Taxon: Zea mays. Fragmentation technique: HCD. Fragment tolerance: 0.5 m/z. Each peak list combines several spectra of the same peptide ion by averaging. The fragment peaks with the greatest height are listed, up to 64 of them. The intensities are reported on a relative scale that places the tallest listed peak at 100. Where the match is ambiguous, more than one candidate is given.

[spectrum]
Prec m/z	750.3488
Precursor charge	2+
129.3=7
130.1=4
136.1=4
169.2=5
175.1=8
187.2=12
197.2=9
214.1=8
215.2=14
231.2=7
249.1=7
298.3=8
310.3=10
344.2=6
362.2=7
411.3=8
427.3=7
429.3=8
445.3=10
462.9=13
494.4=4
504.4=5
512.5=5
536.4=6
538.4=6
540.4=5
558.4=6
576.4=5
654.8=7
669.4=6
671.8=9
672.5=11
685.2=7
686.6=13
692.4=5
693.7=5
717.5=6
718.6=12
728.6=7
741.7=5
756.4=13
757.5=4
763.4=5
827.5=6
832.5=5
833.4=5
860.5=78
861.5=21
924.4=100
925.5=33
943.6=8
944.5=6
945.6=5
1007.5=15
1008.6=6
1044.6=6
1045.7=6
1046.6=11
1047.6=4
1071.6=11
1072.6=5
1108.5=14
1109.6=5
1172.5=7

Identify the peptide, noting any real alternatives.
  LTLTM[Oxidation]PASMSM[Oxidation]ER (85%)
  LTLTM[Oxidation]PASM[Oxidation]SMER (10%)
The fragments leave the site open.

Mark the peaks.
y1 (175.1), a2 (187.2), b2-H2O (197.2), b2 (215.2), b3-H2O (310.3), b4-H2O (411.3), b4 (429.3), y8++ (462.9), y9++ (536.4), y4 (538.4), b5-H2O (558.4), b5 (576.4), y5 (669.4), y6 (756.4), y6 13C (757.5), y7 (827.5), y8 (924.4), y8 13C (925.5), y9 (1071.6), y9 13C (1072.6), y10 (1172.5)

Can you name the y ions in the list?
y1, y4, y5, y6, y7, y8, y9 and y10.